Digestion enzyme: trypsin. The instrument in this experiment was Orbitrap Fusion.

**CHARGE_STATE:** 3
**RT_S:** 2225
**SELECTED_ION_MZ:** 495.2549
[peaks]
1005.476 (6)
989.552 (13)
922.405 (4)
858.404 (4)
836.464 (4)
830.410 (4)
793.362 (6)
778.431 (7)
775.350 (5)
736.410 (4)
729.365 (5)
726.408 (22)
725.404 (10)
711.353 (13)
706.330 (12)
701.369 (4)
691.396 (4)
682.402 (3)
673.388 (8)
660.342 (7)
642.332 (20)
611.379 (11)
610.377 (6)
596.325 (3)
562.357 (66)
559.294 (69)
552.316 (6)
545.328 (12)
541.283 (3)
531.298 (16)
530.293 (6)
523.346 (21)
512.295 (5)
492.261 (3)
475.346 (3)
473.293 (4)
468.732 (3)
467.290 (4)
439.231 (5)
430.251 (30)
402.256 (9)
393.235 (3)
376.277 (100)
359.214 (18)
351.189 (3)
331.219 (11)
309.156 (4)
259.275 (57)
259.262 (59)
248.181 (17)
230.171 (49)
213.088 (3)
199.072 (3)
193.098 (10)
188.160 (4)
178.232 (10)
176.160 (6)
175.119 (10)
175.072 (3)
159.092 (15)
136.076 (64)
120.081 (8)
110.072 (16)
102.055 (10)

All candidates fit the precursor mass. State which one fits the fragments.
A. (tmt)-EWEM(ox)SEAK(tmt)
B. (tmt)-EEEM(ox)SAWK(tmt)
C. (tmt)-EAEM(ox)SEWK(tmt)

(tmt)-EAEM(ox)SEWK(tmt), option C.

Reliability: 0.99
Ions assigned: 102.055: imm(E) | 159.092: imm(W) | 230.171: intact tag | 331.219: a1 | 359.214: b1 | 376.277: y1 | 402.256: a2 | 430.251: b2 | 531.298: a3 | 541.283: b3-H2O | 545.328: y2-NH3 | 559.294: b3 | 562.357: y2 | 642.332: b4-CH4SO | 673.388: y3-H2O | 691.396: y3 | 706.330: b4 | 729.365: b5-CH4SO | 775.350: b5-H2O | 778.431: y4 | 793.362: b5 | 858.404: b6-CH4SO | 922.405: b6